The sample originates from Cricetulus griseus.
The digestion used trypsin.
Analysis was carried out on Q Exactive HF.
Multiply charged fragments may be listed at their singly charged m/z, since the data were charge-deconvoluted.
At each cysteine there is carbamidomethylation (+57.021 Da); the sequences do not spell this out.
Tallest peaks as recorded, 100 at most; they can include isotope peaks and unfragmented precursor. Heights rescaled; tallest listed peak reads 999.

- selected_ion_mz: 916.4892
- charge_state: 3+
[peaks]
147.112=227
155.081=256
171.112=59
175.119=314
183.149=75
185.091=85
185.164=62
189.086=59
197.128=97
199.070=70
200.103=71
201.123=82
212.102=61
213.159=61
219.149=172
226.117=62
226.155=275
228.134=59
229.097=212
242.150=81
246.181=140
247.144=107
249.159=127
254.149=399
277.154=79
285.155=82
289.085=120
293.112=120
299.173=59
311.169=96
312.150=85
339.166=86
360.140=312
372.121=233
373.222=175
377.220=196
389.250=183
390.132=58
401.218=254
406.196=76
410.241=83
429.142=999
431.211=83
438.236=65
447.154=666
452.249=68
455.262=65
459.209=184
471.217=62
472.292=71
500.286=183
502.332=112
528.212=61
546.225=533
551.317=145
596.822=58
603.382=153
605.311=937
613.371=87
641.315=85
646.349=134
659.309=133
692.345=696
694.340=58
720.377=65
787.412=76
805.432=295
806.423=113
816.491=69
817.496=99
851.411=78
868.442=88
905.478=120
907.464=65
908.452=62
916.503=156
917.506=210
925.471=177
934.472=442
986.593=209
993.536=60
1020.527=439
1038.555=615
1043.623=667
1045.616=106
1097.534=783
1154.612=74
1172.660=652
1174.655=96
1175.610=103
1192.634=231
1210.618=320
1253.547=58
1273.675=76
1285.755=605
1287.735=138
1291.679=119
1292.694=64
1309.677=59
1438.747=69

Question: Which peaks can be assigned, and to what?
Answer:
147.112 → y1
246.181 → y2
377.220 → y3
605.311 → y5
692.345 → y6
805.432 → y7
934.472 → y8
1097.534 → y9
1210.618 → y10
1309.677 → y11
171.112 → b2
285.155 → b3
455.262 → b5
868.442 → b9
925.471 → b10
1038.555 → b11
1192.634 → b13
787.412 → y7-H2O
438.236 → b5-NH3
551.317 → b6-NH3
907.464 → b10-H2O
908.452 → b10-NH3
1175.610 → b13-NH3
1273.675 → b14-H2O
254.149 → PGV internal
299.173 → QGL internal
360.140 → PMM internal
401.218 → PGVF internal
406.196 → LYE internal
459.209 → PMMV internal
500.286 → PGVFV internal
613.371 → PGVFVL internal

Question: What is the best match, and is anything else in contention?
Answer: VANGLLGDQGLPGVFVLYELSPMMVK, high

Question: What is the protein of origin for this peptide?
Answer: Endoplasmic reticulum-Golgi intermediate compartment protein (Ergic3, G3HAQ9), residues 308 to 333.

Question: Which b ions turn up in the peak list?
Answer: b2, b3, b5, b9, b10, b11 and b13.

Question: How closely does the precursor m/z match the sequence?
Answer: The calculated m/z equals 916.4885; accordingly, the error equals +0.7 ppm.